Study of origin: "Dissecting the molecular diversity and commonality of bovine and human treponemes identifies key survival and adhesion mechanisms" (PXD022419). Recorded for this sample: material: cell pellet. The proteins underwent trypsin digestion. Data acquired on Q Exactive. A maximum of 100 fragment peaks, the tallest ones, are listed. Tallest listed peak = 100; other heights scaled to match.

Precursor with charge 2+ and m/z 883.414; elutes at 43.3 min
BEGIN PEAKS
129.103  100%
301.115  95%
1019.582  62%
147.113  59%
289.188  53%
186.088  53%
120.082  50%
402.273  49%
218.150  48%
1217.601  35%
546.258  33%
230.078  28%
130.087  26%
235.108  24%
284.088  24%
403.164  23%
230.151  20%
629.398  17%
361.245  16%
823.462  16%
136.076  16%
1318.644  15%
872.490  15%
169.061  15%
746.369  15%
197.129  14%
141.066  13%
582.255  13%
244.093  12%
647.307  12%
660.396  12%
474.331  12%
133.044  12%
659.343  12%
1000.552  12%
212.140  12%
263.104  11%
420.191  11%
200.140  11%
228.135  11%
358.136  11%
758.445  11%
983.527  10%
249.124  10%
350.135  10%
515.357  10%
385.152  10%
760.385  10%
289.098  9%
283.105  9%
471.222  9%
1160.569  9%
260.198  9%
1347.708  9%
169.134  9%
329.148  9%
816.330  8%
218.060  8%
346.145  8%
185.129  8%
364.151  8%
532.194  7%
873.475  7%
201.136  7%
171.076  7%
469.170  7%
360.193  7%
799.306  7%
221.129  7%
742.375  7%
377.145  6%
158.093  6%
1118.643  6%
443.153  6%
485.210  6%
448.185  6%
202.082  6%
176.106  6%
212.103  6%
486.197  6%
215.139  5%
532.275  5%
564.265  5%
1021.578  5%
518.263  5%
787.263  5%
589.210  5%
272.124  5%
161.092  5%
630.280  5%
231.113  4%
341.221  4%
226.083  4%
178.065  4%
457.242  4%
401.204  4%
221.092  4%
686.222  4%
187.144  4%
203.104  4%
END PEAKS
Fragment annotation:
y1 +K	147.11
y2 +A	218.15
y3 +A	289.19
y4 +L	402.27
y5 +I	515.36
y6 +N	629.40
y7 +E	758.45
y8 +N	872.49
y9 +Q	1000.55
y10 +C(+57.02)	1160.57
y11 +G	1217.60
y12 +T	1318.64
b2 +AN	186.09
b3 +D	301.12
b4 +F	448.19
y1-H2O	129.10
y1-NH3	130.09
y2-H2O	200.14
y9-NH3	983.53
b2-NH3	169.06
b3-H2O	283.11
b3-NH3	284.09
a2	158.09
a4	420.19
internal LA	185.13
internal ND-CO	202.08
internal GC(+57.02)	218.06
internal FT-CO	221.13
internal NE-H2O	226.08
internal NI	228.14
internal ND	230.08
internal FT-H2O	231.11
internal DF-CO	235.11
internal NE	244.09
internal FT	249.12
internal DF	263.10
internal C(+57.02)Q	289.10
internal NIL	341.22
internal NEN	358.14
internal DFT	364.15
internal NDF	377.15
internal NENI	471.22
internal QNEN	486.20
imm F	120.08
imm C(cam)	133.04
ID: ANDFTGC(+57.02)QNENILAAK 99%
Mods: carbamidomethylation on C7
Molecular formula: C73H116N22O27S
Theoretical neutral mass: 1764.8101 Da
Explained intensity: 63%
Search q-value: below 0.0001
Protein: D-isomer specific 2-hydroxyacid dehydrogenase NAD-binding domain-containing protein (HMPREF9195_01354, A0AA87NUD9)
Measured neutral mass: 1764.813 Da
Probable second peptide in the scan: TSTKNDVPVYGEITLK (2+, m/z 882.98): y2 260.20, y3 361.25, y4 474.33, b5 532.28, y6 660.40, b7 746.37, y7 823.46, y9 1019.58, y10 1118.64